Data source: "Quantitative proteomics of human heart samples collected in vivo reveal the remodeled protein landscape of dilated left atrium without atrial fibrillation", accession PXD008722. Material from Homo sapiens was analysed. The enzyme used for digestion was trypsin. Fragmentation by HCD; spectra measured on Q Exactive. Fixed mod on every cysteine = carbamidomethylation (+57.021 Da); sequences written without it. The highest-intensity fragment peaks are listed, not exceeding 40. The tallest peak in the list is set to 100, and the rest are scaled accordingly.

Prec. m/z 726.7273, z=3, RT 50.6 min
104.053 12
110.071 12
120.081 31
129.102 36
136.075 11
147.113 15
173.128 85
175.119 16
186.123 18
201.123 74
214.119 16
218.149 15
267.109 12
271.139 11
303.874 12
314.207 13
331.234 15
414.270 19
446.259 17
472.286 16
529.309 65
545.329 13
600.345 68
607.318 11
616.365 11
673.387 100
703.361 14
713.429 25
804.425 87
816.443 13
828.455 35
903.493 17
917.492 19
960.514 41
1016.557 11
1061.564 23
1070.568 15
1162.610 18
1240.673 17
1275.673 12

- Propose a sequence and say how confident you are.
  * TVLTGTKDTVTTGVMGAVN(deam)LAK: 0.99

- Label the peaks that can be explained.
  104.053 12 Imm-M
110.071 12 ?
120.081 31 ?
129.102 36 y1-H2O
136.075 11 ?
147.113 15 y1
173.128 85 a2
175.119 16 ?
186.123 18 ?
201.123 74 b2
214.119 16 ?
218.149 15 y2
267.109 12 ?
271.139 11 ?
303.874 12 ?
314.207 13 b3
331.234 15 y3
414.270 19 ?
446.259 17 y4
472.286 16 ?
529.309 65 ?
545.329 13 y5
600.345 68 ?
607.318 11 ?
616.365 11 y6
673.387 100 y7
703.361 14 ?
713.429 25 ?
804.425 87 y8
816.443 13 b8
828.455 35 ?
903.493 17 y9
917.492 19 b9
960.514 41 y10
1016.557 11 b10
1061.564 23 y11
1070.568 15 ?
1162.610 18 y12
1240.673 17 ?
1275.673 12 b13

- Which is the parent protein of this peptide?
  Perilipin-4 (PLIN4, Q96Q06), residues 196 to 217.